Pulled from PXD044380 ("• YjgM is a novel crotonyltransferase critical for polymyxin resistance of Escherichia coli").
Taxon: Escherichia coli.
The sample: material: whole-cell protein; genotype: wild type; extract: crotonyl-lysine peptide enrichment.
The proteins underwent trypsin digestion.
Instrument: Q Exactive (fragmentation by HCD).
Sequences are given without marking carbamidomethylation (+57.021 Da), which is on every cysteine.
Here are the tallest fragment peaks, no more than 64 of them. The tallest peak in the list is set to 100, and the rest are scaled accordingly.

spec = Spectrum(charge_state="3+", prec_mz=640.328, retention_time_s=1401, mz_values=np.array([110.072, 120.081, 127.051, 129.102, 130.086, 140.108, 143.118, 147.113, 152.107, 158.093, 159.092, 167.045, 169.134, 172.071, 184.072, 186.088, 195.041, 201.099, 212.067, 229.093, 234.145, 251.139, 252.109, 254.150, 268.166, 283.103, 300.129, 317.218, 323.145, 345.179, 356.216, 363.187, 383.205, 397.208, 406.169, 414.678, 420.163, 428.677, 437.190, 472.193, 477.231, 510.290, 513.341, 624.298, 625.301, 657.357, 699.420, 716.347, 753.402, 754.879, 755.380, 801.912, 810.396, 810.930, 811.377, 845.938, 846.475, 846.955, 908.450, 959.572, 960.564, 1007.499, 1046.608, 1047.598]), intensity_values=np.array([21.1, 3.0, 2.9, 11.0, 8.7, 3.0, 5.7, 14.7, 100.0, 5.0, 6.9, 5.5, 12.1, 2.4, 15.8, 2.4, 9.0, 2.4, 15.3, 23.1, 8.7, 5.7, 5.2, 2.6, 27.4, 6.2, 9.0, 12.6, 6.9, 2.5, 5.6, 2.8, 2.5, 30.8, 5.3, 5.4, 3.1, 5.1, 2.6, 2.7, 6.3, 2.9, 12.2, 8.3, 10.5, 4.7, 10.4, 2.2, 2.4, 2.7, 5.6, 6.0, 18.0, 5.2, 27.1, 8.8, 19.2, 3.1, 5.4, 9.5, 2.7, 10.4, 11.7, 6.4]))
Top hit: NNAGGHANHSLFWK[Crotonyl]GLK (prob. 0.99)
Modified residues: crotonylation on K14 | Formula: C87H127N27O23 | Bond coverage: 9 of 16 | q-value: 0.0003 | Protein: Superoxide dismutase [Mn] (sodA, P66828) | Protein positions: 74-90 | Residues whose order the peaks leave open: H6-H9, L11-F12, G15-L16
Interpreted peaks:
147.113: y1
317.218: y3
513.341: y4
699.420: y5
959.572: y7
1046.608: y8
753.402: y12++
845.938: y15++
229.093: b2
300.129: b3
437.190: b9++
129.102: y1-H2O
130.086: y1-NH3
801.912: y14-NH3++
212.067: b2-NH3
283.103: b3-NH3
428.677: b9-NH3++
472.193: b10-NH3++
201.099: a2
186.088: int AGG
252.109: int GGH
323.145: int HAN
110.072: immonium H
120.081: immonium F
159.092: immonium W